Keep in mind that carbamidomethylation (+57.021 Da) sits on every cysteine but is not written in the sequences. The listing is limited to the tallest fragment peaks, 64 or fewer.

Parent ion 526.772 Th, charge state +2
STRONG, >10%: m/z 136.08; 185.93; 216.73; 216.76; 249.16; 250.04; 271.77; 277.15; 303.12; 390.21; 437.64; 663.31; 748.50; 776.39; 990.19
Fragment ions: {"390.21": "y3", "663.31": "y6", "776.39": "y7", "277.15": "b2", "249.16": "a2", "136.08": "imm Y"}
Matches:
#1 IYIGESSQR	0.75

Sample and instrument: Protease used: trypsin. Data were collected on Q Exactive HF.